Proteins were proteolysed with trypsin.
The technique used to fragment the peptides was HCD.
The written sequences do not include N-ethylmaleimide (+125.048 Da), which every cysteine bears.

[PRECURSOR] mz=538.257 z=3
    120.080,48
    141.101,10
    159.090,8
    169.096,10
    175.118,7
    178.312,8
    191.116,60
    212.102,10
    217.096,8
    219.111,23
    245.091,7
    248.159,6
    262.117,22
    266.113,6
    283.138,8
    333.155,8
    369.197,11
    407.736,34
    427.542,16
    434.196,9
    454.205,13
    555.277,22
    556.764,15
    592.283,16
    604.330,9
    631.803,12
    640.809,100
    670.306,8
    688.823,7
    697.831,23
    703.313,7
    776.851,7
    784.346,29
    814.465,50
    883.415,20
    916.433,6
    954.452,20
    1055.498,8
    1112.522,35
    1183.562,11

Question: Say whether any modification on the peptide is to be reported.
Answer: No, none.

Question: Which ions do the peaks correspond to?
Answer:
- y1, 175.118
- y3, 369.197
- y4, 555.277
- y5, 670.306
- y6, 784.346
- y7, 883.415
- y8, 954.452
- y9, 1055.498
- y10, 1112.522
- y10++, 556.764
- y11, 1183.562
- y11++, 592.283
- y12++, 640.809
- y12+++, 427.542
- y13++, 697.831
- b2, 219.111
- b3, 333.155
- y12-H2O++, 631.803
- y13-H2O++, 688.823
- a2, 191.116
- PA-CO internal, 141.101
- PA internal, 169.096
- NP internal, 212.102
- FN internal, 262.117
- NPA internal, 283.138
- Imm-F, 120.080
- Imm-W, 159.090

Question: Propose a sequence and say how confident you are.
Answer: AFNPAGTAVNDWGHR (firm)